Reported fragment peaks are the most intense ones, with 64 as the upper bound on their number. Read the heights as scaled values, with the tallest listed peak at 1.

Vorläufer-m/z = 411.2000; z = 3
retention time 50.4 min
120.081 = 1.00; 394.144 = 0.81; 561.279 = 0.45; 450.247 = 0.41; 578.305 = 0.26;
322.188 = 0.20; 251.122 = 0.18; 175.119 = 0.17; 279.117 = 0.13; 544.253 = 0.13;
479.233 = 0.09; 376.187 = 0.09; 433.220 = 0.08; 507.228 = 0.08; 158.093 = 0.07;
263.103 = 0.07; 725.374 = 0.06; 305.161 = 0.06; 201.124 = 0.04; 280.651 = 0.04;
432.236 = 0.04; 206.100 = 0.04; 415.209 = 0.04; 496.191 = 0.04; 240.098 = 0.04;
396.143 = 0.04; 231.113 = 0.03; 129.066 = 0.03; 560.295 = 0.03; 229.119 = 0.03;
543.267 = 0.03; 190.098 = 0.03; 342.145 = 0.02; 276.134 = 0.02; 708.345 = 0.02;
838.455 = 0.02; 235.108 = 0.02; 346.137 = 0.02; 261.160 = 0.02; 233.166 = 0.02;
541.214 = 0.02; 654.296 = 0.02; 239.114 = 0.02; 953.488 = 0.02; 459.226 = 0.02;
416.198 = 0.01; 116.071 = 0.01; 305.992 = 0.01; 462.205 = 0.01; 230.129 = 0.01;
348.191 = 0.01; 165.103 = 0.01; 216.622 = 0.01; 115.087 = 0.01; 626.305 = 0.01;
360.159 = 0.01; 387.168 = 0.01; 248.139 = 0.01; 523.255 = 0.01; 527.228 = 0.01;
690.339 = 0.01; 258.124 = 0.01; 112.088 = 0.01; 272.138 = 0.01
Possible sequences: {"MFDLFQQFR": "90%"}
Modified residues: none | Formula: C58H82N14O14S | Monoisotopic mass: 1230.5856 Da | Precursor mass error: -6.0 ppm | Matched intensity: 86% | Backbone bonds with an ion: 7 of 8 | Observed mass: 1230.578 Da | Residues the ladder does not order: M1-F2
Peak assignments:
175.12: y1
322.19: y2
450.25: y3
578.31: y4
725.37: y5
838.46: y6
953.49: y7
279.12: b2
394.14: b3
507.23: b4
654.30: b5
158.09: y1-NH3
305.16: y2-NH3
432.24: y3-H2O
433.22: y3-NH3
560.30: y4-H2O
561.28: y4-NH3
708.35: y5-NH3
251.12: a2
479.23: a4
626.31: a5
201.12: int(DL-CO)
229.12: int(DL)
233.17: int(LF-CO)
235.11: int(FD-CO)
248.14: int(FQ-CO)
261.16: int(LF)
263.10: int(FD)
276.13: int(FQ)
376.19: int(FDL)
523.26: int(FDLF)
112.09: immonium R-NH3
120.08: immonium F

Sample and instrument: Origin (species): Homo sapiens. Fragmentation method: HCD.